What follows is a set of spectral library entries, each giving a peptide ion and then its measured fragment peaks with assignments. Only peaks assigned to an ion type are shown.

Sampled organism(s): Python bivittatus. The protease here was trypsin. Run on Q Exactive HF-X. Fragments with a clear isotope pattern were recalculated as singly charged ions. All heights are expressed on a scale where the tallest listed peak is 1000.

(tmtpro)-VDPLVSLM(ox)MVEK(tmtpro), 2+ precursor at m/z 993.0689
(1985.134 287)[parent+] (1517.854 55)[y11-CH4SO+]
(1466.827 131)[y10+] (1402.832 290)[y10-CH4SO+]
(1192.694 79)[y8-CH4SO+] (1157.624 99)[y7+]
(1111.667 53)[b8-CH4SO+] (1093.628 212)[y7-CH4SO+]
(1028.630 62)[b7+] (1010.617 41)[b7-H2O+]
(1006.594 90)[y6-CH4SO+] (957.510 43)[y5+]
(915.549 45)[b6+] (893.509 137)[y5-CH4SO+]
(828.516 218)[b5+] (810.473 134)[y4+]
(800.522 50)[a5+] (729.448 187)[b4+]
(701.453 45)[a4+] (679.431 93)[y3+]
(580.363 234)[y2+] (519.310 1000)[b2+]
(451.320 415)[y1+] (404.283 297)[b1+]
(376.288 142)[a1+] (326.171 36)[int DPL]
(305.215 222)[tag ion]
Confidence: 0.98

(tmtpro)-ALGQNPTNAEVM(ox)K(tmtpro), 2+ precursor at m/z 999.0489
(1997.095 1000)[parent+] (1621.855 62)[y12+]
(1557.855 66)[y12-CH4SO+] (1508.771 52)[y11+]
(1482.785 54)[b12-CH4SO+] (1444.771 94)[y11-CH4SO+]
(1399.750 160)[b11+] (1371.755 97)[a11+]
(1323.690 69)[y9+] (1300.682 200)[b10+]
(1283.655 35)[b10-NH3+] (1259.691 110)[y9-CH4SO+]
(1209.647 276)[y8+] (1191.630 34)[y8-H2O+]
(1171.639 187)[b9+] (1145.648 412)[y8-CH4SO+]
(1100.601 143)[b8+] (1072.608 36)[a8+]
(1048.597 33)[y7-CH4SO+] (1011.547 59)[y6+]
(986.561 80)[b7+] (947.548 77)[y6-CH4SO+]
(897.503 94)[y5+] (833.505 106)[y5-CH4SO+]
(826.467 89)[y4+] (788.458 750)[b5+]
(762.468 127)[y4-CH4SO+] (760.463 151)[a5+]
(697.423 134)[y3+] (674.415 350)[b4+]
(646.421 70)[a4+] (633.425 176)[y3-CH4SO+]
(598.355 184)[y2+] (546.357 162)[b3+]
(534.357 292)[y2-CH4SO+] (489.335 360)[b2+]
(461.341 47)[a2+] (451.320 369)[y1+]
(376.251 533)[b1+] (348.256 166)[a1+]
(305.214 189)[tag ion]
Confidence: 0.99

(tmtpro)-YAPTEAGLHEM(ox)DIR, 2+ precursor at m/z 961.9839
(1635.762 124)[b12+] (1571.765 259)[b12-CH4SO+]
(1455.692 119)[y13+] (1391.693 365)[y13-CH4SO+]
(1384.652 243)[y12+] (1373.700 136)[b10+]
(1320.655 674)[y12-CH4SO+] (1107.602 112)[b8+]
(1057.509 55)[y9+] (993.512 220)[y9-CH4SO+]
(937.494 67)[b6+] (922.471 84)[y8-CH4SO+]
(866.460 117)[b5+] (539.315 599)[b2+]
(511.320 80)[a2+] (486.267 66)[y4-CH4SO+]
(468.278 796)[b1+] (440.283 235)[a1+]
(305.214 205)[tag ion] (288.203 1000)[y2+]
(271.179 50)[y2-NH3+] (175.119 286)[y1+]
(110.072 76)[Imm-H]
Confidence: 0.99

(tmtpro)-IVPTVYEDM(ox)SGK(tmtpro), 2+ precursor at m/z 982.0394
(1963.067 276)[parent+] (1545.779 58)[y11+]
(1481.782 136)[y11-CH4SO+] (1446.711 216)[y10+]
(1428.697 26)[y10-H2O+] (1382.713 456)[y10-CH4SO+]
(1304.710 19)[b9-CH4SO+] (1285.668 22)[y9-CH4SO+]
(1248.609 26)[y8+] (1221.670 82)[b8+]
(1193.671 22)[a8+] (1184.613 46)[y8-CH4SO+]
(1149.540 90)[y7+] (1106.641 41)[b7+]
(1085.544 154)[y7-CH4SO+] (986.479 42)[y6+]
(977.599 48)[b6+] (922.480 80)[y6-CH4SO+]
(857.436 59)[y5+] (814.537 107)[b5+]
(796.525 31)[b5-H2O+] (793.438 97)[y5-CH4SO+]
(786.541 38)[a5+] (742.409 91)[y4+]
(715.467 83)[b4+] (705.310 26)[int PTVYED]
(678.411 167)[y4-CH4SO+] (595.374 136)[y3+]
(517.367 937)[b2+] (508.342 157)[y2+]
(489.372 100)[a2+] (451.320 136)[y1+]
(418.299 1000)[b1+] (390.304 306)[a1+]
(305.214 232)[tag ion] (298.176 26)[int VPT]
(280.165 22)[int VPT-H2O] (199.108 17)[int PT]
(181.097 21)[int PT-H2O]
Confidence: 0.99